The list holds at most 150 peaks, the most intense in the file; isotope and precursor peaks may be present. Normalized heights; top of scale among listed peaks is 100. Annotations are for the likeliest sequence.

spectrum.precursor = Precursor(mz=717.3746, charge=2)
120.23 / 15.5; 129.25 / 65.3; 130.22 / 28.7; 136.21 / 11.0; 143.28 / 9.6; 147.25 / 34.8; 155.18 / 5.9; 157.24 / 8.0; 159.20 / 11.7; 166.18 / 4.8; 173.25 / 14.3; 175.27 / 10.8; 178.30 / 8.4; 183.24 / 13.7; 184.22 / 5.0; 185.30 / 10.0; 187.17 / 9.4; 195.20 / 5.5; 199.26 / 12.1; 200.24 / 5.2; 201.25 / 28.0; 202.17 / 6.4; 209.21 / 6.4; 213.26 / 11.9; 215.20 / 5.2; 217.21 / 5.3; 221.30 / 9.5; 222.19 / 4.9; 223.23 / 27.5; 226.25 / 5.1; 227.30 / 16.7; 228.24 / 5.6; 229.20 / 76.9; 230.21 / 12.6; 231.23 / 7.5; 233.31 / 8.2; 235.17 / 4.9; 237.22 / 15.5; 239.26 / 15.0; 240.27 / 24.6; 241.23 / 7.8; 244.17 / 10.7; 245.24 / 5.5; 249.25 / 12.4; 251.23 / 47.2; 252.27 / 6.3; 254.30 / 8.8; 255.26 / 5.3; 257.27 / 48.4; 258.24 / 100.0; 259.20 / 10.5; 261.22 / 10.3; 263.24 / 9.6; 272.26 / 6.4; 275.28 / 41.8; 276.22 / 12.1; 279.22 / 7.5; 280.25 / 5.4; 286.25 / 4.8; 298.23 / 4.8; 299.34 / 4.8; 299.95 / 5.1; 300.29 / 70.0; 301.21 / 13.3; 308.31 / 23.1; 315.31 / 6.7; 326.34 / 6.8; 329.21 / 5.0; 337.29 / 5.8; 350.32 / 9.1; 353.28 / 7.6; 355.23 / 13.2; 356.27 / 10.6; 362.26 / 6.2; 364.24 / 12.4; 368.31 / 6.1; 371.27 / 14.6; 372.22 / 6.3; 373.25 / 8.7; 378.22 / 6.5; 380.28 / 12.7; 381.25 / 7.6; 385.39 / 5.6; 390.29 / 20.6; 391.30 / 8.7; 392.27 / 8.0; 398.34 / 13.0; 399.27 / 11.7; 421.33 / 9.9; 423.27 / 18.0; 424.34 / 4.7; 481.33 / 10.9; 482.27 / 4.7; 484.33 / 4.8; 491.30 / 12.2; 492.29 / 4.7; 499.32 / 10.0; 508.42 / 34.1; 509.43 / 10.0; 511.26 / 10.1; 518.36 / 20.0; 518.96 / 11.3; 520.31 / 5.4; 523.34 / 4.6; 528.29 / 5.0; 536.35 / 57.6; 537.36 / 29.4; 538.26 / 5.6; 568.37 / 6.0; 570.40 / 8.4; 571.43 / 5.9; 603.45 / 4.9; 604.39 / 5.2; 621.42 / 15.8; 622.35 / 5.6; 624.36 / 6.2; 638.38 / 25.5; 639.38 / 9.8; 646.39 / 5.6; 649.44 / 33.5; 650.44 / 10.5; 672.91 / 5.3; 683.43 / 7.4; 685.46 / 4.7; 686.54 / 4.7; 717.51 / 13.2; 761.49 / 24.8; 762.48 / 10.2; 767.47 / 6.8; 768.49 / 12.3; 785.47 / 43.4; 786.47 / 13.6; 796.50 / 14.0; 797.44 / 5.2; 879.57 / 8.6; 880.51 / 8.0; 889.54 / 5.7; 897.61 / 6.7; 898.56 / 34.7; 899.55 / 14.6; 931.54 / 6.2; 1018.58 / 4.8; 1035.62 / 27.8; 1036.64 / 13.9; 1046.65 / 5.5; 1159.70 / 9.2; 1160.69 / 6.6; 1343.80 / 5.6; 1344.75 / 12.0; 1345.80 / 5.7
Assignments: [(120.23, "immonium F"), (129.25, "y_1-H2O"), (147.25, "y_1"), (201.25, "a_2"), (229.20, "b_2"), (257.27, "y_2-H2O"), (258.24, "y_2-NH3"), (272.26, "a_3"), (275.28, "y_2"), (300.29, "b_3"), (371.27, "a_4"), (373.25, "y_3-NH3"), (390.29, "y_3"), (399.27, "b_4"), (508.42, "a_5"), (518.36, "b_5-H2O"), (520.31, "y_4-NH3"), (536.35, "b_5"), (537.36, "y_4"), (538.26, "y_4 isotope"), (603.45, "y_10 2+"), (621.42, "a_6 or y_5-NH3"), (638.38, "y_5"), (639.38, "y_5 isotope"), (649.44, "b_6"), (650.44, "b_6 isotope"), (767.47, "y_6-H2O"), (768.49, "y_6-NH3 or a_7"), (785.47, "y_6"), (786.47, "y_6 isotope"), (796.50, "b_7"), (797.44, "b_7 isotope"), (879.57, "b_8-H2O"), (897.61, "b_8"), (898.56, "y_7"), (899.55, "y_7 isotope"), (1018.58, "y_8-NH3"), (1035.62, "y_8"), (1036.64, "y_8 isotope"), (1159.70, "b_10"), (1160.69, "b_10 isotope")]
What it could be:
- IDAVHLFTFDQK, 0.99
Modified residues: none; Calculated monoisotopic mass: 1432.7351 Da; Precursor error: -0.3 ppm; Share of listed intensity explained: 50%; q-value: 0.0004; Source protein: Chitinase-like protein EN03 isoform X1 (LOC413324, A0A7M7IRR6); Protein positions: 242-253; Neutral mass: 1432.735 Da; Peptide ends: one end was not made by the enzyme; Residues whose order the peaks leave open: I1-D2

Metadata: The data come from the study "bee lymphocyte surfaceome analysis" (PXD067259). Origin (species): Apis mellifera. Peptides were generated by digestion with trypsin. MS/MS on Orbitrap Exploris 240, fragmentation by HCD. Fragment tolerance: 0.5 m/z.